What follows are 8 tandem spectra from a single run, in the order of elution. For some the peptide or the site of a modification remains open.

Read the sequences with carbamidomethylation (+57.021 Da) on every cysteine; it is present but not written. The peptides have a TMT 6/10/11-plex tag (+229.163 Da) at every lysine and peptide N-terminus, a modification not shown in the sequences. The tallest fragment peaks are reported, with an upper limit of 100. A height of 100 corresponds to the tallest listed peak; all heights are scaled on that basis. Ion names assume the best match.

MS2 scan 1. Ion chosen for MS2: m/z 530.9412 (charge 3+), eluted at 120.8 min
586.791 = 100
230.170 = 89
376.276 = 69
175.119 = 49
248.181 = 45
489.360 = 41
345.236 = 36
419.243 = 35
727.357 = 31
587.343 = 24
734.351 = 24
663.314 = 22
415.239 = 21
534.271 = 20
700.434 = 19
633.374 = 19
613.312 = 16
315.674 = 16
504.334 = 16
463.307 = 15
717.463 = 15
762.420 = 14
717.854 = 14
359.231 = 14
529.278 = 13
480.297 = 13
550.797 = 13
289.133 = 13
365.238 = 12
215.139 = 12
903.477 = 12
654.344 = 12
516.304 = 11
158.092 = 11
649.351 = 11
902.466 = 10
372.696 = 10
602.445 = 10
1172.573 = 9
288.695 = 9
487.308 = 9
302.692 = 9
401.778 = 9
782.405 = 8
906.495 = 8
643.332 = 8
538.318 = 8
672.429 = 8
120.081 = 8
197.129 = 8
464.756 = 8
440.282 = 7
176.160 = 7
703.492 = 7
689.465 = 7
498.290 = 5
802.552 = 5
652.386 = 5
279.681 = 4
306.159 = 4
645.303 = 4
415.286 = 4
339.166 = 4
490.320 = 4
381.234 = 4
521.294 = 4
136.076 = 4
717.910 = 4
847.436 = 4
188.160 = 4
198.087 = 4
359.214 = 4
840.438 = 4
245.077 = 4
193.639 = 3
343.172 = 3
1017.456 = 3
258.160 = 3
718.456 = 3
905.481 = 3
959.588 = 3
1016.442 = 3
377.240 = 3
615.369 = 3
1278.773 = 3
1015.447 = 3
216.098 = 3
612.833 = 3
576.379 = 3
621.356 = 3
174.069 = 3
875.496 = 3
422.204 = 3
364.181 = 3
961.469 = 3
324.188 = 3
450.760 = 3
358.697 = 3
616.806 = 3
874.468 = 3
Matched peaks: 175.119 is y1, 306.159 is y2, 419.243 is y3, 534.271 is y4, 663.314 is y5, 734.351 is y6, 847.436 is y7, 961.469 is y8, 616.806 is y10++, 359.214 is b1, 258.160 is b2++, 315.674 is b3++, 372.696 is b4++, 464.756 is b6++, 529.278 is b7++, 1172.573 is b8, 586.791 is b8++, 643.332 is b9++, 158.092 is y1-NH3, 289.133 is y2-NH3, 645.303 is y5-H2O, 498.290 is b2-NH3, 613.312 is b3-NH3, 727.357 is b4-NH3, 364.181 is b4-NH3++, 840.438 is b5-NH3, 230.170 is whole tag
Leading candidate: ERDNLAEDIMR - 99%
Monoisotopic mass: 1589.8034 Da | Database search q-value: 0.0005 | Protein: Vimentin (VIM, P08670)

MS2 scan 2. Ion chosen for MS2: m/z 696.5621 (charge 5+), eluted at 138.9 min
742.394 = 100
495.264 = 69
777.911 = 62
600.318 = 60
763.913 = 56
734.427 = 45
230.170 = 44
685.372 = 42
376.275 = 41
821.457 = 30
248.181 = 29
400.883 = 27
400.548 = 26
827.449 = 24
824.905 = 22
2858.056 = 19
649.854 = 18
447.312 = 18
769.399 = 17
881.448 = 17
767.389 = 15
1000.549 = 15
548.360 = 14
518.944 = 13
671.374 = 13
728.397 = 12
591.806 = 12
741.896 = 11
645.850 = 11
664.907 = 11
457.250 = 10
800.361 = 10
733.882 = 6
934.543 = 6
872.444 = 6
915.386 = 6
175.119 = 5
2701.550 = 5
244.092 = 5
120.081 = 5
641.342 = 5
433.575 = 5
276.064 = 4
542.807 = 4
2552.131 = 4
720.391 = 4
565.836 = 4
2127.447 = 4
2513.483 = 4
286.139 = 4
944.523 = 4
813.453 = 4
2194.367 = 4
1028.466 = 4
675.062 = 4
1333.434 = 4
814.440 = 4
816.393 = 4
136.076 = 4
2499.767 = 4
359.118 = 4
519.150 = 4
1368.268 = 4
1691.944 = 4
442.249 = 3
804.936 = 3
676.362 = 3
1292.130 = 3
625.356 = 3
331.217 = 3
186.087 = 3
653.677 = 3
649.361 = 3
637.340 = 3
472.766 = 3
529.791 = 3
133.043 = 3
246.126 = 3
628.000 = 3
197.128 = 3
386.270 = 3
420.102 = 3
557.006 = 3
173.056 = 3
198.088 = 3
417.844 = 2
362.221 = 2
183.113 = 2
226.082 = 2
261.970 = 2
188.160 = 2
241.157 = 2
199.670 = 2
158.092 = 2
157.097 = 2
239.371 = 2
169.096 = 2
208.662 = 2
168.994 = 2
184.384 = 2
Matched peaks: 376.275 is y1, 447.312 is y2, 548.360 is y3, 734.427 is y5, 821.457 is y6, 934.543 is y7, 386.270 is b1, 542.807 is b8++, 600.318 is b9++, 400.548 is b9+++, 649.854 is b10++, 433.575 is b10+++, 685.372 is b11++, 457.250 is b11+++, 742.394 is b12++, 495.264 is b12+++, 777.911 is b13++, 518.944 is b13+++, 827.449 is b14++, 628.000 is b16+++, 591.806 is b9-NH3++, 641.342 is b10-NH3++, 676.362 is b11-H2O++, 733.882 is b12-NH3++, 769.399 is b13-NH3++, 158.092 is internal-AN-CO, 173.056 is internal-DG, 186.087 is internal-AN, 244.092 is internal-DGA, 276.064 is internal-DC, 286.139 is internal-DVA, 359.118 is internal-DGAD, 133.043 is imm C(cam), 230.170 is whole tag, 400.883 is b9+++ iso1
Leading candidate: RPTRAEGSDVANAVLDGADCIM[Oxidation]LSGETAK - 99%
Monoisotopic mass: 3477.7598 Da | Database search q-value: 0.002 | Protein: Pyruvate kinase PKM (PKM, P14618)

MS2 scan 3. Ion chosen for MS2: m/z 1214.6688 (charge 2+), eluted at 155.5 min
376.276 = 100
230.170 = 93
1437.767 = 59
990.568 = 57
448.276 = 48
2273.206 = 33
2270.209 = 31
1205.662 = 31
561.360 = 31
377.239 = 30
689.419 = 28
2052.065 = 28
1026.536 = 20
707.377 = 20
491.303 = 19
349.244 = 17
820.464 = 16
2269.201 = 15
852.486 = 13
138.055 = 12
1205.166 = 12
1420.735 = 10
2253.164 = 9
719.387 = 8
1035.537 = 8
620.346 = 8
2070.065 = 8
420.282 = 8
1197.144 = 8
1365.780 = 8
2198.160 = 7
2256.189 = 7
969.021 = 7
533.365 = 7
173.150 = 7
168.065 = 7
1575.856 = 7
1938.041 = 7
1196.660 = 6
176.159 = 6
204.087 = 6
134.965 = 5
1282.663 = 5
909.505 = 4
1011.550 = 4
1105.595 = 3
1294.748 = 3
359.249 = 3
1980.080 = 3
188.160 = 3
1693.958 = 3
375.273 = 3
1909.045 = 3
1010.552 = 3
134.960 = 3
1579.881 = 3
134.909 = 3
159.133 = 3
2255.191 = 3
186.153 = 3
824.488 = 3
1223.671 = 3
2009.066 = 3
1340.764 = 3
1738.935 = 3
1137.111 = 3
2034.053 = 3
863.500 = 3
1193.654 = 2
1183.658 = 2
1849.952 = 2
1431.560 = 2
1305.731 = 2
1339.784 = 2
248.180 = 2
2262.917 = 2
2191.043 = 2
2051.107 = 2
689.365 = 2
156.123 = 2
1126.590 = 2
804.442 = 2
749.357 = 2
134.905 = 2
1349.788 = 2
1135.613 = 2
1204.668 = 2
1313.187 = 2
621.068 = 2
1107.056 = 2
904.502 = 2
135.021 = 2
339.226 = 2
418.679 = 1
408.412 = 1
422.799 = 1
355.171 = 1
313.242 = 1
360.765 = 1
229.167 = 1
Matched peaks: 376.276 is y1, 491.303 is y2, 620.346 is y3, 707.377 is y4, 820.464 is y5, 990.568 is y7, 1105.595 is y8, 1204.668 is y9, 1575.856 is y13, 1980.080 is y16, 2051.107 is y17, 377.239 is b1, 448.276 is b2, 561.360 is b3, 689.419 is b4, 852.486 is b5, 909.505 is b6, 1010.552 is b7, 1223.671 is b9, 1437.767 is b11, 719.387 is b11++, 804.442 is b13++, 904.502 is b15++, 969.021 is b16++, 2052.065 is b17, 1026.536 is b17++, 359.249 is y1-NH3, 689.365 is y4-H2O, 1849.952 is y15-NH3, 1420.735 is b11-NH3, 2034.053 is b17-H2O, 349.244 is a1, 420.282 is a2, 533.365 is a3, 824.488 is a5, 1205.166 is precursor-H2O++, 1205.662 is precursor-NH3++, 230.170 is whole tag, 1011.550 is b7 iso1
Leading candidate: FAIQYGTGRVDGILSEDK isolated at M+1 - 99%
Monoisotopic mass: 2426.3211 Da | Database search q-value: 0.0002 | Protein: Napsin-A (NAPSA, O96009)

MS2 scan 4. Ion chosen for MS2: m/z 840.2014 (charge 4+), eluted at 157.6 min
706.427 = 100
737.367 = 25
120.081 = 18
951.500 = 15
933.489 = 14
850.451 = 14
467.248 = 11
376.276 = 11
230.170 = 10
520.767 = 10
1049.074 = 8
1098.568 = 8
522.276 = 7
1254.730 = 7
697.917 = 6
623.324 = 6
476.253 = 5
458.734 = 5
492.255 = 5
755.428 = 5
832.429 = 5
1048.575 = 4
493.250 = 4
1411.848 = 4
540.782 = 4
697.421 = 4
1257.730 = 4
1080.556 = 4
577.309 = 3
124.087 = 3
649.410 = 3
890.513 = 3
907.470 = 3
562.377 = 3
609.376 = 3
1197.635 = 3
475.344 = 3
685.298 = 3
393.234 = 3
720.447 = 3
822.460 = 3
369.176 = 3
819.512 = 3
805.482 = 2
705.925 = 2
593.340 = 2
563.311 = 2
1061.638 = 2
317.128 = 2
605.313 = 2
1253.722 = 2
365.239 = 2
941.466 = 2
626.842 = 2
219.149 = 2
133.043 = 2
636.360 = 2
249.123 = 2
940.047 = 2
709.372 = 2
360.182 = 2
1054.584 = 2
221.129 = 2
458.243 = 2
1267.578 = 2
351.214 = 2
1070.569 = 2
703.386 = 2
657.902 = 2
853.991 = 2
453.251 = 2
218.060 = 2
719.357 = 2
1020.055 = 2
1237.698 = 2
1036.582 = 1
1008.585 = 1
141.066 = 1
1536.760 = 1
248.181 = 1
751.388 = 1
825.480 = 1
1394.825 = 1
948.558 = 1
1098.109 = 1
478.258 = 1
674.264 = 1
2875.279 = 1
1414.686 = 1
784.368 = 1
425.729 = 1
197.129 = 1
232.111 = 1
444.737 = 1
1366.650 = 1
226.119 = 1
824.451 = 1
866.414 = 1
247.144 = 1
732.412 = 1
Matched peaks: 376.276 is y1, 475.344 is y2, 562.377 is y3, 649.410 is y4, 720.447 is y5, 819.512 is y6, 948.558 is y7, 1061.638 is y8, 609.376 is y9++, 657.902 is y10++, 1411.848 is y11, 706.427 is y11++, 393.234 is b1, 522.276 is b2, 623.324 is b3, 737.367 is b4, 850.451 is b5, 951.500 is b6, 1098.568 is b7, 1197.635 is b8, 1414.686 is b10, 1394.825 is y11-NH3, 697.421 is y11-H2O++, 697.917 is y11-NH3++, 755.428 is y12-NH3++, 605.313 is b3-H2O, 719.357 is b4-H2O, 933.489 is b6-H2O, 365.239 is a1, 709.372 is a4, 822.460 is a5, 1070.569 is a7, 218.060 is internal-GC, 219.149 is internal-FV-CO, 221.129 is internal-TF-CO, 247.144 is internal-FV, 249.123 is internal-TF, 317.128 is internal-VGC, 351.214 is internal-PPR, 476.253 is internal-NLTF, 593.340 is internal-PPRIE, 120.081 is imm F, 133.043 is imm C(cam), 230.170 is whole tag
Leading candidate: YETNLTFVGCVGM[Oxidation]LDPPRIEVASSVK isolated at M+1 - 90%
Monoisotopic mass: 3355.7562 Da | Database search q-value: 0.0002 | Protein: Sarcoplasmic/endoplasmic reticulum calcium ATPase 2 (ATP2A2, P16615)

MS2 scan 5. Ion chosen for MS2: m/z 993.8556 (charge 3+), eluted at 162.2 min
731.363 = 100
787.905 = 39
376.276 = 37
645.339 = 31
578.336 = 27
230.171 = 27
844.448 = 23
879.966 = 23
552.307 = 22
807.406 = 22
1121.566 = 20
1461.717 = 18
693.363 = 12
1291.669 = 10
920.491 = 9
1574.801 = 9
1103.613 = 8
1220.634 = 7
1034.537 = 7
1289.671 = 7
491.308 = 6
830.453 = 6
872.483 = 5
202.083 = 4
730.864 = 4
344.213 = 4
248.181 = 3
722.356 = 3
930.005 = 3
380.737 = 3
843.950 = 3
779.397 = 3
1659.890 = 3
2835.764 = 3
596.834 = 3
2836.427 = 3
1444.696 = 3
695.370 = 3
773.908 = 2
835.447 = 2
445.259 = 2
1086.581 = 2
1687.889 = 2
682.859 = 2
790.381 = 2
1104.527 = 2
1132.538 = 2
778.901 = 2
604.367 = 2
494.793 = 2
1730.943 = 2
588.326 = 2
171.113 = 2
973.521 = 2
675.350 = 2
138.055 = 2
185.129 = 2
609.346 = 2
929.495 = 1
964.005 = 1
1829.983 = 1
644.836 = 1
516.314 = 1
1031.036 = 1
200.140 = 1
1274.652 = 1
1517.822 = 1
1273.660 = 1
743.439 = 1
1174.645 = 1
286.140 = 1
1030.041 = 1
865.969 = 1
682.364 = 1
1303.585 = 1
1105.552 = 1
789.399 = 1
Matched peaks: 376.276 is y1, 491.308 is y2, 578.336 is y3, 693.363 is y4, 807.406 is y5, 920.491 is y6, 1034.537 is y7, 1121.566 is y8, 1220.634 is y9, 1291.669 is y10, 344.213 is b1, 604.367 is b3, 380.737 is b4++, 445.259 is b5++, 494.793 is b6++, 1103.613 is b7, 552.307 is b7++, 1174.645 is b8, 1289.671 is b9, 645.339 is b9++, 1461.717 is b11, 731.363 is b11++, 1574.801 is b12, 787.905 is b12++, 1687.889 is b13, 844.448 is b13++, 879.966 is b14++, 929.495 is b15++, 1030.041 is b17++, 1086.581 is b18++, 675.350 is y4-H2O, 789.399 is y5-H2O, 790.381 is y5-NH3, 1273.660 is y10-H2O, 1274.652 is y10-NH3, 743.439 is b4-NH3, 872.483 is b5-NH3, 1444.696 is b11-NH3, 722.356 is b11-H2O++, 778.901 is b12-H2O++, 779.397 is b12-NH3++, 835.447 is b13-H2O++, 964.005 is b16-H2O++, 1659.890 is a13, 171.113 is internal-AV, 185.129 is internal-IA, 202.083 is internal-SN, 286.140 is internal-VDA, 230.171 is whole tag
Leading candidate: NFLREVDADGDLIAVSNLNDSDK isolated at M+1 - 99%
Monoisotopic mass: 2977.5398 Da | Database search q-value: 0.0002 | Protein: Gasdermin-E (GSDME, O60443)

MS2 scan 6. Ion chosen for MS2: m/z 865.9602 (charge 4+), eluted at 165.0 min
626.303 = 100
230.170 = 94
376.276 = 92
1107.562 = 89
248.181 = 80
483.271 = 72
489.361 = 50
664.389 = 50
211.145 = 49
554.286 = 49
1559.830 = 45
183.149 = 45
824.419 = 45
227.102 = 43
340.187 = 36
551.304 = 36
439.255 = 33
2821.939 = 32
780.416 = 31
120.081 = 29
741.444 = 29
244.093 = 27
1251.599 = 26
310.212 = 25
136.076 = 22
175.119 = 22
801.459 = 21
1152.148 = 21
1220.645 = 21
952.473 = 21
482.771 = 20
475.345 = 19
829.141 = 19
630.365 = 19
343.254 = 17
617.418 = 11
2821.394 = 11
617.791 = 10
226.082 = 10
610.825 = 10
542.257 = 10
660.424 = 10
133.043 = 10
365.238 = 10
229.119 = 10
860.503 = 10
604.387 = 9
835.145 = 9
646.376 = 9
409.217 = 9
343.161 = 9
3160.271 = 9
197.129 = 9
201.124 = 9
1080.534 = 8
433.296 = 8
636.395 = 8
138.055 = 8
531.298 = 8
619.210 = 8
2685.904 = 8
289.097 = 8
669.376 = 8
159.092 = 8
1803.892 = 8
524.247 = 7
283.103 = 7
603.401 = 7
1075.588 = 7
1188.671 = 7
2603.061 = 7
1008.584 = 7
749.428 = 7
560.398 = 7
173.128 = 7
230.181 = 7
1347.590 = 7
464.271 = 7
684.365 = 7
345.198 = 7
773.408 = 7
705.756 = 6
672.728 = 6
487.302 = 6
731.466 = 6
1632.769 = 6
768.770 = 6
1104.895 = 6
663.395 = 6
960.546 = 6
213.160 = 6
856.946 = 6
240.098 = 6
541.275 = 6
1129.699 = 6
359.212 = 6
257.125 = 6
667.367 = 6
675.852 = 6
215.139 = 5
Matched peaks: 376.276 is y1, 489.361 is y2, 604.387 is y3, 741.444 is y4, 1107.562 is y8, 554.286 is y8++, 1220.645 is y9, 610.825 is y9++, 667.367 is y10++, 1559.830 is y12, 780.416 is y12++, 464.271 is b2, 551.304 is b3, 664.389 is b4, 824.419 is b5, 952.473 is b6, 1080.534 is b7, 1251.599 is b9, 646.376 is b4-H2O, 365.238 is a1, 636.395 is a4, 310.212 is internal-IVP, 340.187 is internal-PEI, 439.255 is internal-PIVE, 619.210 is internal-PD[Dehydrated]GDHD, 133.043 is imm C(cam), 136.076 is imm Y, 230.170 is whole tag
Leading candidate: YASICQQNGIVPIVEPEILPD[Dehydrated]GDHDLK - 45% / YASICQQNGIVPIVEPEILPDGD[Dehydrated]HDLK - 45%

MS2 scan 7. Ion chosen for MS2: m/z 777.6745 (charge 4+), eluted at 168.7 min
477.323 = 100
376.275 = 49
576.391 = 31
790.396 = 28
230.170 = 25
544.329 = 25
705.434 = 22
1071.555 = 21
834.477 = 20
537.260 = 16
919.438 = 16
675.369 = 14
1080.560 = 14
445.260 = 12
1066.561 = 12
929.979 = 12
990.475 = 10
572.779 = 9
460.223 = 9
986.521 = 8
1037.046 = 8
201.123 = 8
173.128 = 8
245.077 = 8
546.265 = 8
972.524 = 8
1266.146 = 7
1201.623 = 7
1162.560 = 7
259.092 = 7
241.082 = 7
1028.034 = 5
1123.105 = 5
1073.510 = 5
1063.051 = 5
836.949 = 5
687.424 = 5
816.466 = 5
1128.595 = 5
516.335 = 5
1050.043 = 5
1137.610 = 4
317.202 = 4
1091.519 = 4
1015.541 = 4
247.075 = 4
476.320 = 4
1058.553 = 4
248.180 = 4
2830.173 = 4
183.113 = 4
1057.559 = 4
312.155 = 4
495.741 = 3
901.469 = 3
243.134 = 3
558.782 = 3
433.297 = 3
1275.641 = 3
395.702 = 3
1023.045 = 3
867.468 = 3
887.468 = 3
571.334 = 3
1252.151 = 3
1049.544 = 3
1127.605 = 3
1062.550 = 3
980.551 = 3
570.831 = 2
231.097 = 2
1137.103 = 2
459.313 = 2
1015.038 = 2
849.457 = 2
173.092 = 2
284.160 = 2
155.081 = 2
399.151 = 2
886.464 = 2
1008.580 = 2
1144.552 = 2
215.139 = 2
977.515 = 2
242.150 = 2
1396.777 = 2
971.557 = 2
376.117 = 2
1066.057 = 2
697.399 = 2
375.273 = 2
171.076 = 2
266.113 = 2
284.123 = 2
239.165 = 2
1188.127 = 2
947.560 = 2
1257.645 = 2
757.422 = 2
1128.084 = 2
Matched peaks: 376.275 is y1, 477.323 is y2, 239.165 is y2++, 576.391 is y3, 705.434 is y4, 834.477 is y5, 947.560 is y6, 1008.580 is y16++, 317.202 is b1, 445.260 is b2, 544.329 is b3, 675.369 is b4, 790.396 is b5, 919.438 is b6, 990.475 is b7, 1091.519 is b8, 1162.560 is b9, 1275.641 is b10, 836.949 is b13++, 901.469 is b14++, 929.979 is b15++, 986.521 is b16++, 1037.046 is b17++, 1080.560 is b18++, 1137.103 is b19++, 1201.623 is b20++, 1266.146 is b21++, 459.313 is y2-H2O, 687.424 is y4-H2O, 816.466 is y5-H2O, 1073.510 is b8-H2O, 1144.552 is b9-H2O, 1257.645 is b10-H2O, 977.515 is b16-H2O++, 1028.034 is b17-H2O++, 1071.555 is b18-H2O++, 1128.595 is b19-NH3++, 516.335 is a3, 155.081 is internal-AT-H2O, 173.092 is internal-AT, 173.128 is internal-SI-CO, 183.113 is internal-SI-H2O, 201.123 is internal-SI, 215.139 is internal-LT, 231.097 is internal-EE-CO, 241.082 is internal-EE-H2O, 242.150 is internal-LQ, 243.134 is internal-IE, 245.077 is internal-DE, 247.075 is internal-MD, 259.092 is internal-EE, 376.117 is internal-MDE, 230.170 is whole tag, 1137.610 is b19++ iso1
Leading candidate: SQVMDEATALQLREGLTSIEEVTK isolated at M+1 - 99%
Monoisotopic mass: 3105.6633 Da | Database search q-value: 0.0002 | Protein: Plectin (PLEC, Q15149)

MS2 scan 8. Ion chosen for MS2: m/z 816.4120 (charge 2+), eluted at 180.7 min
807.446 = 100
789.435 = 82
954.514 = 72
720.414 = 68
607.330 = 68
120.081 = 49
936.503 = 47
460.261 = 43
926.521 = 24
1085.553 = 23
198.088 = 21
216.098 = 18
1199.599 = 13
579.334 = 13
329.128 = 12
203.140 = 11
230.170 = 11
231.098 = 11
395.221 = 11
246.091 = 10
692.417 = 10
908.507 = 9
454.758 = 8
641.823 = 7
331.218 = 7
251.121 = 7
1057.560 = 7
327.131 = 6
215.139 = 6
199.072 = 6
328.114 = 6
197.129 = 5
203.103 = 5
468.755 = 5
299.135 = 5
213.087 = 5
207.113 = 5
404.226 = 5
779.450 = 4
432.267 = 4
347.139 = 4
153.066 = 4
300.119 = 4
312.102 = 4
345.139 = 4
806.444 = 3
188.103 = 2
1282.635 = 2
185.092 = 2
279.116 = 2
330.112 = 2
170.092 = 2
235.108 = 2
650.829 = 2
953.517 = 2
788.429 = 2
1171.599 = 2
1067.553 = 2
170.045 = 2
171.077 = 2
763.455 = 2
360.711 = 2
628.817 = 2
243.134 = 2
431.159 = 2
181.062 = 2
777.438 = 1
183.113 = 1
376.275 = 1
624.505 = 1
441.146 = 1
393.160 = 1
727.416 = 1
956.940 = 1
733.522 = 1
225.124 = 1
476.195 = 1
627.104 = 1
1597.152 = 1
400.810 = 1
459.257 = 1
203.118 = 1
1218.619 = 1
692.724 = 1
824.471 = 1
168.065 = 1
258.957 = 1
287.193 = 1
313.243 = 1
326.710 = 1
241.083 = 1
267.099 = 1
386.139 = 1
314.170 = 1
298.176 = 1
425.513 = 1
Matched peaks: 203.140 is y2, 331.218 is b1, 460.261 is b2, 607.330 is b3, 720.414 is b4, 807.446 is b5, 954.514 is b6, 1085.553 is b7, 1199.599 is b8, 314.170 is y3-H2O, 789.435 is b5-H2O, 936.503 is b6-H2O, 1067.553 is b7-H2O, 1282.635 is b9-H2O, 432.267 is a2, 579.334 is a3, 692.417 is a4, 779.450 is a5, 926.521 is a6, 1057.560 is a7, 1171.599 is a8, 188.103 is internal-NT-CO, 198.088 is internal-NT-H2O, 203.103 is internal-TE-CO, 207.113 is internal-SF-CO, 213.087 is internal-TE-H2O, 215.139 is internal-EL-CO, 216.098 is internal-NT, 225.124 is internal-EL-H2O, 231.098 is internal-TE, 235.108 is internal-SF, 243.134 is internal-EL, 246.091 is internal-MN, 251.121 is internal-FM-CO, 279.116 is internal-FM, 327.131 is internal-NTE-H2O, 329.128 is internal-MNT-H2O, 345.139 is internal-NTE, 347.139 is internal-MNT, 393.160 is internal-FMN, 120.081 is imm F, 230.170 is whole tag
Leading candidate: TEFLSFMNTELA - 99%
Monoisotopic mass: 1630.8116 Da | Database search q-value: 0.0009 | Protein: Protein S100-A11 (S100A11, P31949)

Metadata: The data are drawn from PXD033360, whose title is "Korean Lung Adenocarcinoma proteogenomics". Source organism: Homo sapiens. Conditions of this sample: material: lung tissue; clinical group: never-smoker lung adenocarcinoma without EGFR or ALK alteration; extract: tryptic peptides, high-pH reversed-phase fraction, global proteome; fraction: 8. enzyme=trypsin. Acquisition: HCD on Q Exactive.